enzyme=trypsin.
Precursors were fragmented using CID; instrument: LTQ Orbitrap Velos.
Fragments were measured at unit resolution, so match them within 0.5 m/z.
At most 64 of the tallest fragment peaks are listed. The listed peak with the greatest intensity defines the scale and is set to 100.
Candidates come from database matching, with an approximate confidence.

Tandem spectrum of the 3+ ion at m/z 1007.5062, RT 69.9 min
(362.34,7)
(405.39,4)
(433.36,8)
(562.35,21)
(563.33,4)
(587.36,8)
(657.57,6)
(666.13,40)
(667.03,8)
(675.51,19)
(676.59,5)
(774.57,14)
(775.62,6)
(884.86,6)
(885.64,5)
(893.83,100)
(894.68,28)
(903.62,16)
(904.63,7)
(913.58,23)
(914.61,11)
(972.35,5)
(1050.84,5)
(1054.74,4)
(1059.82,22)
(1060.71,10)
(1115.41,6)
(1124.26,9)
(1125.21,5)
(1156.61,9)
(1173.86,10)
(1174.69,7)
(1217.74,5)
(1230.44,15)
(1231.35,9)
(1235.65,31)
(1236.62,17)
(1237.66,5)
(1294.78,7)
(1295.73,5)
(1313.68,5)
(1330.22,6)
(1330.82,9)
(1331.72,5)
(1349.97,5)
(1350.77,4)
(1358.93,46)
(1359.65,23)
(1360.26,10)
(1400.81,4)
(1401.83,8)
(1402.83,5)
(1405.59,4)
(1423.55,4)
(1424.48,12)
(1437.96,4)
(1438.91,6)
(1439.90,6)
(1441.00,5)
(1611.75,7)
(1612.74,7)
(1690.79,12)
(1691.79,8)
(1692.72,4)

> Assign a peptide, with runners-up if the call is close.
  [+304.2054]-GAELVEGC[+57.0215]DGILGDNFRPTQPLSDR - 99%

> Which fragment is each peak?
- b1, 362.34
- a2, 405.39
- b2, 433.36
- b3, 562.35
- b3 M+1, 563.33
- y5, 587.36
- b4-H2O, 657.57
- y11++, 666.13
- b4, 675.51
- b4 M+1, 676.59
- b5, 774.57
- b5 M+1, 775.62
- y16++, 893.83
- b6, 903.62
- b6 M+1, 904.63
- y8, 913.58
- y8 M+1, 914.61
- b17++, 1054.74
- y19++, 1059.82
- y20++, 1124.26
- y21++, 1173.86
- y22++, 1230.44
- b9, 1235.65
- b9 M+1, 1236.62
- y23++, 1294.78
- y24++, 1330.22
- y11, 1330.82
- y11 M+1, 1331.72
- b14, 1690.79
- b14 M+1, 1691.79